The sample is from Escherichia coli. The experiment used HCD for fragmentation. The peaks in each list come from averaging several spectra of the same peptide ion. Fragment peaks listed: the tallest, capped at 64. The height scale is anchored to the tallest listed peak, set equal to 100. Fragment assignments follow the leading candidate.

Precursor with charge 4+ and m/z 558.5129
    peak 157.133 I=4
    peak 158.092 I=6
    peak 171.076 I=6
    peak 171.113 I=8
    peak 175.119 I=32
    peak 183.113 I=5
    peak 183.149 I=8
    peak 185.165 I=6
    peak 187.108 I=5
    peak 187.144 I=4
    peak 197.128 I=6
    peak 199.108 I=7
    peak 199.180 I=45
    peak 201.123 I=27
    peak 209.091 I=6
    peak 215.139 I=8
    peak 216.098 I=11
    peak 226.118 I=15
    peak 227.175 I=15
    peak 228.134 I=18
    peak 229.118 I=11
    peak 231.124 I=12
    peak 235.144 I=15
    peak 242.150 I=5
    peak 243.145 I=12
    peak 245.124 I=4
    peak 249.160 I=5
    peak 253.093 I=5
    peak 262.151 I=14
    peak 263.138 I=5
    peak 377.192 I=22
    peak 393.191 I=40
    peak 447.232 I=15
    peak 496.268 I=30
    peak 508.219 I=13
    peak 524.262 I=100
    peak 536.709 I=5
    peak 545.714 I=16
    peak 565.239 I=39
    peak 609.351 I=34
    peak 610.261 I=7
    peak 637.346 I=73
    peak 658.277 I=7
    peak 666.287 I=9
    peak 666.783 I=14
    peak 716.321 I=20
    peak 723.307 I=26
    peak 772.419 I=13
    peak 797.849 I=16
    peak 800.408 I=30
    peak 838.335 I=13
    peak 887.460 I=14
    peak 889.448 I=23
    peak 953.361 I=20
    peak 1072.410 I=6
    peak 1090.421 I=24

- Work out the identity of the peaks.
  524.262: b_4; 637.346: b_5; 393.191: y_3; 565.239: y_5; 609.351: a_5; 175.119: y_1; 496.268: a_4; 800.408: b_6; 723.307: y_7; 1090.421: y_10; 377.192: b_3; 716.321: y_13(2+); 953.361: y_9; 797.849: y_14(2+); 545.714: y_10(2+); 235.144: internal YV-28; 262.151: y_2; 666.783: y_12(2+); 772.419: a_6; 838.335: y_8; 508.219: y_4; 243.145: internal NK; 216.098: internal GTG; 666.287: y_6; 1072.410: y_10-18; 158.092: y_1-17; 253.093: internal HD; 263.138: internal YV; 536.709: y_10-18(2+); 245.124: y_2-17

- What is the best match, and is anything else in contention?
    RYGFIYVNKHDDGTGDMSR [almost certain]

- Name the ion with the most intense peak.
  The signal at m/z 524.262 corresponds to b_4, namely the first 4 residues (RYGF), charge 1+.

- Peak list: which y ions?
  y1, y2, y3, y4, y5, y6, y7, y8, y9, y10, y12, y13 and y14.